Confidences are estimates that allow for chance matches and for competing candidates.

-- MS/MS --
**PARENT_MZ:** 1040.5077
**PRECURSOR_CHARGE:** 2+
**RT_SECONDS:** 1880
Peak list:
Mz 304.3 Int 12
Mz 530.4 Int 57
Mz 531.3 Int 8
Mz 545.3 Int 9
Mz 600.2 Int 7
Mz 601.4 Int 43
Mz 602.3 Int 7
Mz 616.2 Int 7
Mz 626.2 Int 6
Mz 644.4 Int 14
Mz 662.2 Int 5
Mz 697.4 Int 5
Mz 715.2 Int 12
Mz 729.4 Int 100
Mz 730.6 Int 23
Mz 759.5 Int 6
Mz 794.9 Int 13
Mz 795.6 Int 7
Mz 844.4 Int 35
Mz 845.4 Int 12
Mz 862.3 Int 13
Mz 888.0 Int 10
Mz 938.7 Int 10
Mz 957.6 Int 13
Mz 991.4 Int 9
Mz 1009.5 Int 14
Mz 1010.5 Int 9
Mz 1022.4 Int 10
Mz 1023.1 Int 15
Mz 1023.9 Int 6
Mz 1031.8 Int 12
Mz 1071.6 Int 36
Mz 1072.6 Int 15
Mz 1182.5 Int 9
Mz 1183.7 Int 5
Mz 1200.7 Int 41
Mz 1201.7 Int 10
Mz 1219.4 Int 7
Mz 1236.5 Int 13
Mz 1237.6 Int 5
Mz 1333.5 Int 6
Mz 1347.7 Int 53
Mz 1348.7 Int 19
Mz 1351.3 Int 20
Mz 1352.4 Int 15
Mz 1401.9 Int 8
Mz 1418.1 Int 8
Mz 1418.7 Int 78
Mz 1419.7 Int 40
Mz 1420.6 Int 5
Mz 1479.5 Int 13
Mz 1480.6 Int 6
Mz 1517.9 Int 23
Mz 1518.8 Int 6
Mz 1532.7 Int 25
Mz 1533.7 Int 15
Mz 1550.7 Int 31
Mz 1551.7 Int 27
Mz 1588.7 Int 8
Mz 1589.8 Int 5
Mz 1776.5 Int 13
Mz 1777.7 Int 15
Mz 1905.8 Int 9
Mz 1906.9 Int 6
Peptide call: FGTGEAVAFENIDKAPEER (99%)
Chemical formula: C91H138N24O32
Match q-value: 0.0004
Neutral mass: 2079.001 Da
Interpreted peaks: 304.3 is y_2; 530.4 is y_4; 531.3 is y_4 isotope; 545.3 is b_6-H2O; 601.4 is y_5; 602.3 is y_5 isotope; 644.4 is b_7-H2O; 662.2 is b_7; 715.2 is b_8-H2O; 729.4 is y_6; 730.6 is y_6 isotope; 759.5 is y_13++; 794.9 is y_14++; 844.4 is y_7; 845.4 is y_7 isotope; 862.3 is b_9-H2O; 888.0 is y_16++; 938.7 is y_17++; 957.6 is y_8; 991.4 is b_10-H2O; 1009.5 is b_10; 1010.5 is b_10 isotope; 1031.8 is p-H2O++; 1071.6 is y_9; 1072.6 is y_9 isotope; 1182.5 is y_10-H2O; 1200.7 is y_10; 1201.7 is y_10 isotope; 1236.5 is b_12; 1237.6 is b_12 isotope; 1333.5 is b_13-H2O; 1347.7 is y_11; 1348.7 is y_11 isotope; 1401.9 is y_12-NH3; 1418.7 is y_12; 1419.7 is y_12 isotope; 1479.5 is b_14; 1480.6 is b_14 isotope; 1517.9 is y_13; 1518.8 is y_13 isotope; 1532.7 is b_15-H2O; 1533.7 is b_15-H2O isotope; 1550.7 is b_15; 1551.7 is b_15 isotope; 1588.7 is y_14; 1589.8 is y_14 isotope; 1905.8 is b_18; 1906.9 is b_18 isotope

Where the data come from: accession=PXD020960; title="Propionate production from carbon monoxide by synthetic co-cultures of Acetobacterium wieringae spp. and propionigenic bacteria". The study's record names Acetobacterium wieringae and Anaerotignum neopropionicum DSM 3847. Recorded for this sample: strain: Acetobacterium wieringae strain JM + Anaerotignum neopropionicum DSM 3847; material: cell pellet; treatment: carbon monoxide with 20 mM acetate; medium: basal medium with 1 mM formate, 0.1 g/L yeast extract, 20 mM acetate, CO/N2/CO2 (50:30:20) headspace; time: day 15; extract: SDS lysate, in-gel trypsin digest; fraction: gel slice 2. Proteolytic enzyme: trypsin. Fragment spectra were generated by CID and measured on LTQ Orbitrap. Expect fragment mass errors of up to 0.5 m/z.